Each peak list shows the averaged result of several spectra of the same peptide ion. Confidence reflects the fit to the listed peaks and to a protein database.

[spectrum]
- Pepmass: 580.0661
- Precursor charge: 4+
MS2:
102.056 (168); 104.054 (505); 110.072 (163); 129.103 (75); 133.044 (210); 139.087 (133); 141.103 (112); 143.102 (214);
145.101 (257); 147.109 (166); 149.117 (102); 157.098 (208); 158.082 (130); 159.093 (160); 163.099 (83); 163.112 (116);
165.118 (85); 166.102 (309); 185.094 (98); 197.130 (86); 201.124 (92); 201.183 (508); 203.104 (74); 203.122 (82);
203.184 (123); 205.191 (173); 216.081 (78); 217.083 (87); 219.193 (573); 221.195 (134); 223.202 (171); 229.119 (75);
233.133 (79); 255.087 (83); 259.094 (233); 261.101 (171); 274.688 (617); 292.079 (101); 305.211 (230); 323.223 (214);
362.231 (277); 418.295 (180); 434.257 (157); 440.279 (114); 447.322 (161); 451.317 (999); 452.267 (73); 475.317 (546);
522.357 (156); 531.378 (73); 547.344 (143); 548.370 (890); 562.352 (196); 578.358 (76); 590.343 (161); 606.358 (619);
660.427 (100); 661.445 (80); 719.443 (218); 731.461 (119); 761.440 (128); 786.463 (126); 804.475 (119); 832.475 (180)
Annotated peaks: imm(E) 102.06 | imm(M) 104.05 | imm(C(cam)) 133.04 | y2²⁺ 274.69 | cleaved tag 305.21 | b1 362.23 | a2 447.32 | y1 451.32 | b2 475.32 | y2 548.37 | a3 578.36 | b3 606.36 | y3 661.45 | b4 719.44
Likeliest peptide: [+304.2054]-GLMITTEC[+57.0215]MVTDLPK[+304.2054]
Confidence: very high, 99%
Other possibilities: none close
Mods: an iTRAQ 8-plex tag on the N-terminus, carbamidomethylation on C8 and an iTRAQ 8-plex tag on K15
Molecular formula: C86[13C]14H173N23[15N]2O30S3
Calculated mass: 2316.2353 Da
Cleavages seen: 7 of 14
Species: Escherichia coli
Order not fixed by the main ion series: T5-D12

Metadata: The sample is from Escherichia coli. Ion dissociation was performed by HCD.